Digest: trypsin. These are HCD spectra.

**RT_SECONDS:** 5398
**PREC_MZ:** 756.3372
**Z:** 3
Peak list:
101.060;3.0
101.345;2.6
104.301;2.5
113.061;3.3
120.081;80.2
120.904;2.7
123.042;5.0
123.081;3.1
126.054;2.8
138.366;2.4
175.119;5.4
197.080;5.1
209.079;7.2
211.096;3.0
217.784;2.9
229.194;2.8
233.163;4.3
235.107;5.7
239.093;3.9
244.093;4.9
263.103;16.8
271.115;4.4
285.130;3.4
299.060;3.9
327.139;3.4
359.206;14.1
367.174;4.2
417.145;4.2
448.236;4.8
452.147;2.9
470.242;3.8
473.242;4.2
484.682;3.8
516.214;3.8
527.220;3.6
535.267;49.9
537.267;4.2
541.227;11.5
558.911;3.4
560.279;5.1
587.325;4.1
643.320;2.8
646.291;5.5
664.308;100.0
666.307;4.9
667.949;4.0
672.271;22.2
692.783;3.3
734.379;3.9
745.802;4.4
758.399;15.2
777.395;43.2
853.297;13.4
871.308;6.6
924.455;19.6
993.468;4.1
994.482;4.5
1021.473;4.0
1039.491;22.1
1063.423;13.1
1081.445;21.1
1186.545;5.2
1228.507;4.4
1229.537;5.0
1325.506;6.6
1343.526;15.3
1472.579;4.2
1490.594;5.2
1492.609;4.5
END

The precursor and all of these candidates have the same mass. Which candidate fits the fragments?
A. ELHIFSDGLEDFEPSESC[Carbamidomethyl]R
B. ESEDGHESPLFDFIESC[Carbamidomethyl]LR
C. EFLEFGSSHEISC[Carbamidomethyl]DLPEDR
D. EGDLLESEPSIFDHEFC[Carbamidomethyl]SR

B. Tally of matched b and y ions: 1 for A, 17 for B, 2 for C and 2 for D.

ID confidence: 99%
Assignments:
664.308	y5
120.081	imm. F
535.267	y4
777.395	y6
672.271	b12(2+)
1039.491	y8
1081.445	b10
924.455	y7
263.103	internal-FD
1343.526	b12
853.297	b8-H2O
1063.423	b10-H2O
541.227	b10(2+)
871.308	b8
1325.506	b12-H2O
235.107	internal-FD-CO
646.291	y5-H2O
175.119	y1
1186.545	y9
1490.594	b13
448.236	y3
745.802	b13(2+)
1228.507	b11
1472.579	b13-H2O
1021.473	y8-H2O
484.682	b9(2+)